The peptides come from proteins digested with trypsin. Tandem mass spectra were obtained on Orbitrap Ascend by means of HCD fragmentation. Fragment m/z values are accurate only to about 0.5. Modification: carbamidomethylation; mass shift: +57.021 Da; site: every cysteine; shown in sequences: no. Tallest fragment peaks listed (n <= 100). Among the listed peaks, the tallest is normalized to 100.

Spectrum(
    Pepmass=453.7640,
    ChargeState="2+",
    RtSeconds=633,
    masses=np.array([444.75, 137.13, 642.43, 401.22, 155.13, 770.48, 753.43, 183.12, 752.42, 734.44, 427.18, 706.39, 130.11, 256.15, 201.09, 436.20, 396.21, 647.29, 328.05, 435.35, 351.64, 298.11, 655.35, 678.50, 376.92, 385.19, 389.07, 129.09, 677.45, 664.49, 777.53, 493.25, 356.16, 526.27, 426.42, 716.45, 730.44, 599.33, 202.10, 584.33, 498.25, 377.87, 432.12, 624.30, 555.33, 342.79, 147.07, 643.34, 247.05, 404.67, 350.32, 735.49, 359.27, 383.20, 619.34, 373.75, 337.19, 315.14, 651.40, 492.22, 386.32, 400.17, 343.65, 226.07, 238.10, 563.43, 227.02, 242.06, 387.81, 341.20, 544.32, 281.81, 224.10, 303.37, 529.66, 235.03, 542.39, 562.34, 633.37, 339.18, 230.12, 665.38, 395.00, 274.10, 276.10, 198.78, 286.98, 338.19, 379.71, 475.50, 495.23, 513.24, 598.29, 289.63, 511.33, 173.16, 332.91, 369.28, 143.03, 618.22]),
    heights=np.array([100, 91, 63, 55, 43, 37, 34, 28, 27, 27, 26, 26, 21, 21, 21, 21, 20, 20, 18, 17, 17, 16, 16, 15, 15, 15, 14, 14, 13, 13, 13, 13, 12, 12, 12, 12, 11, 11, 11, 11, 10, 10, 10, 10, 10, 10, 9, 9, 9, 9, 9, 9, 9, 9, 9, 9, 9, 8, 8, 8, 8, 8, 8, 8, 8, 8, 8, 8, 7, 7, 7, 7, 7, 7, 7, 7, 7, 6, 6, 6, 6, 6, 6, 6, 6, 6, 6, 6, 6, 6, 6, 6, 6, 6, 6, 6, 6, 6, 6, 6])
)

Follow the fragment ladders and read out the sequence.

A precursor at m/z 453.7640 with charge 2+ means a neutral mass of 905.513 Da.

The y series is read from the C-terminus and starts from water plus a proton (19.018):
y? 155.13: +136.11 = a stretch that the mass alone does not identify
y? 256.15: +101.02 = T
y? 369.28: +113.13 = L/I
y? 426.42: +57.14 = G
y? 555.33: +128.91 = E
y? 642.43: +87.10 = S
y? 770.48: +128.05 = K/Q
What remains between the final y ion and the whole peptide (MH+)? 136.04 = a stretch that the mass alone does not identify

Start at 1.007 (a proton) and follow the b series from the N-terminus:
b? 651.40: +650.39 = a stretch that the mass alone does not identify
b? 752.42: +101.02 = T
Gap between the last b ion and the whole peptide (MH+, less water): 136.09 = a stretch that the mass alone does not identify

Partial sequence: <gap 136.04>(K/Q)SEGLT<gap 136.11>. L = Leu or Ile.

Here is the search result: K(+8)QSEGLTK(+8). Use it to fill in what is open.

136.04 Da is K(+8), whose residues add up to 136.109.
136.11 Da is K(+8), whose residues add up to 136.109.
Total: 905.515 Da calculated, 905.513 Da from the precursor.

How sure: 0.99
Labelled peaks:
y1-H2O: 137.13
y1: 155.13
y2: 256.15
y3: 369.28
y4: 426.42
precursor-H2O^2+: 444.75
y5: 555.33
b6-H2O: 633.37
y6: 642.43
y6 isotope: 643.34
b6: 651.40
b7-H2O: 734.44
b7-H2O isotope: 735.49
b7: 752.42
y7-NH3: 753.43
y7: 770.48